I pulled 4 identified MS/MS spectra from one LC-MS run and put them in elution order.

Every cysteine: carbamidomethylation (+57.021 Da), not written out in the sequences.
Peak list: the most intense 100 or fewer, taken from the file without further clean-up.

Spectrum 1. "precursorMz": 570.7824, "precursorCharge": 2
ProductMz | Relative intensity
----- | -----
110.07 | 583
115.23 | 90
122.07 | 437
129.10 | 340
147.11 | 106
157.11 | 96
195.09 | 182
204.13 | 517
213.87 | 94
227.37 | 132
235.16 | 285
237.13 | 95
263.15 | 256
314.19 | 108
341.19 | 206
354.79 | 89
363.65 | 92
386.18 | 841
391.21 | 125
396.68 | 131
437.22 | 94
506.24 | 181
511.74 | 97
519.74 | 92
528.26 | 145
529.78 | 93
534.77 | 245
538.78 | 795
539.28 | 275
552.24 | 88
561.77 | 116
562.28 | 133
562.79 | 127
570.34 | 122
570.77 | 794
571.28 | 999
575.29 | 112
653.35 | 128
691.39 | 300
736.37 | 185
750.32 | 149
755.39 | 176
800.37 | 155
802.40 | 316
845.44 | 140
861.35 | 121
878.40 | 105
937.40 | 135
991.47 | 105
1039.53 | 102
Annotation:
110.07	imm H
129.10	y1-18
147.11	y1
204.13	y2
341.19	y3
386.18	b4
538.78	parent-64^2+
539.28	parent-64^2+ iso1
691.39	y7-64
736.37	b8-64
755.39	y7
800.37	b8
Leading candidate: RGGDPGLM(ox)HGK
Conf.: 0.99

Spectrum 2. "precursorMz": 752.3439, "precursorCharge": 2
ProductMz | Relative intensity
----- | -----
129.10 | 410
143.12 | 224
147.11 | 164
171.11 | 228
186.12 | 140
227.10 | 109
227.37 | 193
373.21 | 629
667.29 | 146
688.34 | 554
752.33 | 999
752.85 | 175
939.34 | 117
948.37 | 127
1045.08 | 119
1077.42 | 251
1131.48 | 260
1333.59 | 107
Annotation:
129.10	y1-18
143.12	a2
147.11	y1
171.11	b2
186.12	internal GK
227.10	internal PE
373.21	y3
667.29	y12^2+
948.37	y8
1077.42	y9
1131.48	b11
1333.59	y12
Leading candidate: AVAGKEEEDSDPEK
Conf.: 0.90

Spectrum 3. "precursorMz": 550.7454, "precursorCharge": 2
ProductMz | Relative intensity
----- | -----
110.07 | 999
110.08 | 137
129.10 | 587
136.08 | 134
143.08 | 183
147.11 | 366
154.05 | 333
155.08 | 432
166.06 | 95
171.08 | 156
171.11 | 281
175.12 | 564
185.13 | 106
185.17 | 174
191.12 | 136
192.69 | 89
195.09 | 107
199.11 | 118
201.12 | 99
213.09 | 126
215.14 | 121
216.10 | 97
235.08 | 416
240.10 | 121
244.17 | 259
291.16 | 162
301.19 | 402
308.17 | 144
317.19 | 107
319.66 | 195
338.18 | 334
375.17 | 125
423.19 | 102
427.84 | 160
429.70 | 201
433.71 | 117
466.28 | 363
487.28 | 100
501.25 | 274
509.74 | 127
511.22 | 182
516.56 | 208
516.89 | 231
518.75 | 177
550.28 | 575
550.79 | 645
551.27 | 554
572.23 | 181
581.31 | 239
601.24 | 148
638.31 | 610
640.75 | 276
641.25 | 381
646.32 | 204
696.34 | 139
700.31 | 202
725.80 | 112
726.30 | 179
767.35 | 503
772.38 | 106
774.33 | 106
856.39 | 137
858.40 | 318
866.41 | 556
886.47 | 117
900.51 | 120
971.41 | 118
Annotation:
110.07	imm H
136.08	imm Y
171.08	b2-64
175.12	y1
235.08	b2
319.66	y4^2+
338.18	y2
375.17	y5-18^2+
433.71	y6^2+
501.25	y3
518.75	parent-64^2+
638.31	y4
767.35	y5
866.41	y6
Leading candidate: SM(ox)VEHYYR
Conf.: 0.99

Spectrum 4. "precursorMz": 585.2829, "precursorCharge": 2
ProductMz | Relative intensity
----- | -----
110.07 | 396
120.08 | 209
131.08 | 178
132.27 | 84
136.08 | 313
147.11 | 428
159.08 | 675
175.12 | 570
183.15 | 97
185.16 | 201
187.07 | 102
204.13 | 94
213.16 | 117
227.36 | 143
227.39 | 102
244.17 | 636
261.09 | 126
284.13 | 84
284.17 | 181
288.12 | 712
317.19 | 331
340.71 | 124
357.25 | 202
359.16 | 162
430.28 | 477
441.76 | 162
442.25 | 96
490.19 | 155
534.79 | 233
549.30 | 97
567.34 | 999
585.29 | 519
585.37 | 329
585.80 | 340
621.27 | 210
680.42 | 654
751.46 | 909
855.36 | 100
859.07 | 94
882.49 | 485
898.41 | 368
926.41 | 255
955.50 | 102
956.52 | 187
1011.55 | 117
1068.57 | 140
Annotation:
120.08	imm F
147.11	y1
244.17	y2
549.30	y5
621.27	b5
855.36	b7
898.41	a8
926.41	b8
Leading candidate: RSDFDFSAPK
Conf.: 0.90

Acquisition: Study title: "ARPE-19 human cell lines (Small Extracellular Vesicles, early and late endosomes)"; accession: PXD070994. Source organism: Homo sapiens. Experimental condition: strain: ARPE-19; material: late endosomes; genotype: wild type. The proteins had been digested by trypsin. Measured on Q Exactive HF.